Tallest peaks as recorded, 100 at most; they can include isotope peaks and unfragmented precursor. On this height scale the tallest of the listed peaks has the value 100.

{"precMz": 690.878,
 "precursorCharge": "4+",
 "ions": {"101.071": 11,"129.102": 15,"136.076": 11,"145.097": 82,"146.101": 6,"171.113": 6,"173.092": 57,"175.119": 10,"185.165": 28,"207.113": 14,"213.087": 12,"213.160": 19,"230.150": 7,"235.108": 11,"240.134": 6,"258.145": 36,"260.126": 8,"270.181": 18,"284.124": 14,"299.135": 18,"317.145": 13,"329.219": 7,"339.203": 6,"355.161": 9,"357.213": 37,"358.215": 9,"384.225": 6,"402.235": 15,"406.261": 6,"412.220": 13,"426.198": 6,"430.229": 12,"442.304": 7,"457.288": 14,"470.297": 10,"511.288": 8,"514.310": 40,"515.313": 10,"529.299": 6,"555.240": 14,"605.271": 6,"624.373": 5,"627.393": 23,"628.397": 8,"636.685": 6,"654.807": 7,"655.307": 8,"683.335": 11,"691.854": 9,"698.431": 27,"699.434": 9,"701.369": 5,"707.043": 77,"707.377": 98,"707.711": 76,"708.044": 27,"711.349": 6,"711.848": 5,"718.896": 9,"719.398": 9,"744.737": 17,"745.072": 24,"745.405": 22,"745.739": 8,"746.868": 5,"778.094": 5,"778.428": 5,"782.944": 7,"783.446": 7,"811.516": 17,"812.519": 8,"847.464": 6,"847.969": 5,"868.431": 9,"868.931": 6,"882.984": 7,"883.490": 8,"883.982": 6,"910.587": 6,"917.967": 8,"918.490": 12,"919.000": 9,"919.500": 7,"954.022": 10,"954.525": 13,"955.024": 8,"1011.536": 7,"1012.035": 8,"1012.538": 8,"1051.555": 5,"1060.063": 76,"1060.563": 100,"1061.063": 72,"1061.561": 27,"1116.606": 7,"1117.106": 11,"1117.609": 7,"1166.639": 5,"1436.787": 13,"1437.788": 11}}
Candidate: TASGIVIPDAAAEKPDQGEVLAIGPGKR [confident, 99%]
Calculated monoisotopic mass: 2759.4818 Da | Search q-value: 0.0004
Identified fragments: 175.119 y1 | 457.288 y4 | 514.310 y5 | 627.393 y6 | 698.431 y7 | 811.516 y8 | 406.261 y8²⁺ | 910.587 y9 | 1436.787 y14 | 718.896 y14²⁺ | 782.944 y15²⁺ | 847.464 y16²⁺ | 882.984 y17²⁺ | 954.022 y19²⁺ | 1011.536 y20²⁺ | 1060.063 y21²⁺ | 707.043 y21³⁺ | 1116.606 y22²⁺ | 744.737 y22³⁺ | 173.092 b2 | 260.126 b3 | 317.145 b4 | 430.229 b5 | 529.299 b6 | 1051.555 y21-NH3²⁺ | 299.135 b4-H2O | 412.220 b5-H2O | 511.288 b6-H2O | 624.373 b7-H2O | 145.097 a2 | 402.235 a5 | 171.113 int(GI) | 185.165 int(IV-CO) | 213.087 int(PD) | 213.160 int(IV) | 230.150 int(EK-CO) | 240.134 int(EK-H2O) | 258.145 int(EK) | 270.181 int(GIV) | 284.124 int(PDA) | 339.203 int(AIGP) | 355.161 int(PDAA) | 357.213 int(SGIV) | 426.198 int(PDAAA) | 555.240 int(PDAAAE) | 101.071 immonium Q | 146.101 a2 iso1 | 358.215 int(SGIV) iso1 | 515.313 y5 iso1 | 628.397 y6 iso1 | 699.434 y7 iso1 | 707.377 y21³⁺ iso1 | 707.711 y21³⁺ iso2 | 708.044 y21³⁺ iso3 | 719.398 y14²⁺ iso1 | 745.072 y22³⁺ iso1 | 745.405 y22³⁺ iso2 | 745.739 y22³⁺ iso3 | 783.446 y15²⁺ iso1 | 812.519 y8 iso1 | 847.969 y16²⁺ iso1 | 883.490 y17²⁺ iso1 | 954.525 y19²⁺ iso1 | 955.024 y19²⁺ iso2 | 1012.035 y20²⁺ iso1 | 1012.538 y20²⁺ iso2 | 1060.563 y21²⁺ iso1 | 1061.063 y21²⁺ iso2 | 1061.561 y21²⁺ iso3 | 1117.106 y22²⁺ iso1 | 1117.609 y22²⁺ iso2 | 1437.788 y14 iso1

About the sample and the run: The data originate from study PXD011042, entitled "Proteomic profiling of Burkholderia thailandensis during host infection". Species listed for the study: Homo sapiens and Burkholderia thailandensis. Sample conditions: extract: total lysate (input); fraction: gel band 10. The protease used was trypsin. Recorded on Q Exactive.